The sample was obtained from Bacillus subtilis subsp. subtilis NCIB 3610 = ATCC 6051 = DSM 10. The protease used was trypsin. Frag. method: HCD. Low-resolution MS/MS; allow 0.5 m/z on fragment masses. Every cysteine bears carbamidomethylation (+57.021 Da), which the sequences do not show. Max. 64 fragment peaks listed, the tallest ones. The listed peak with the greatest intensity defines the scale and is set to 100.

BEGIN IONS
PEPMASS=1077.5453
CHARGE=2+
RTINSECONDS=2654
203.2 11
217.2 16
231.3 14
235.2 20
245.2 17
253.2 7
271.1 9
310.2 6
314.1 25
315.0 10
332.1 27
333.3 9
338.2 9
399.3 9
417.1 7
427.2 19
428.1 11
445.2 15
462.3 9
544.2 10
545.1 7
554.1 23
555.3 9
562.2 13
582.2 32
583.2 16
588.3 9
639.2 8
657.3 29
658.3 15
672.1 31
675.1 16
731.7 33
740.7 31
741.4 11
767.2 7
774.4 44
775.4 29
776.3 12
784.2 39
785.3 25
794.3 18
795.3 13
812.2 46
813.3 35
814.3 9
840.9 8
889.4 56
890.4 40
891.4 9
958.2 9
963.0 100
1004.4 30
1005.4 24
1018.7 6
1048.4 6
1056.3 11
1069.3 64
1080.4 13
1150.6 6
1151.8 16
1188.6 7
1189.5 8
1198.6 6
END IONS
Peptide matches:
#1 TEPFSLHPGLAN(+0.98)DSVSGGVIR (confidence 85%)
#2 something unlisted (confidence 15%)
Calculated mass: 2153.0753 Da
Mass error: +0.3 ppm
Cleavages seen: 8 of 20
Taxon: Bacillus subtilis
Neutral mass: 2153.076 Da
Order not fixed by the main ion series: T1-S5, P8-G9, L10-A11, S14-V15, S16-R21
Explained peaks:
m/z 1069.3: prec-NH3++
m/z 889.4: y(9)+
m/z 812.2: b(7)+
m/z 774.4: y(8)+
m/z 890.4: y(9)+ isotope
m/z 784.2: b(15)++ or a(7)+
m/z 672.1: y(14)++
m/z 740.7: y(15)++
m/z 1004.4: y(10)+
m/z 657.3: b(6)-H2O+
m/z 1005.4: y(10)+ isotope
m/z 427.2: y(4)-NH3+
m/z 794.3: b(7)-H2O+
m/z 675.1: b(6)+
m/z 658.3: b(6)-H2O+ isotope
m/z 562.2: b(5)+
m/z 544.2: b(5)-H2O+
m/z 271.1: y(2)-NH3+
m/z 588.3: y(6)+
m/z 1188.6: y(12)+
m/z 1150.6: b(11)+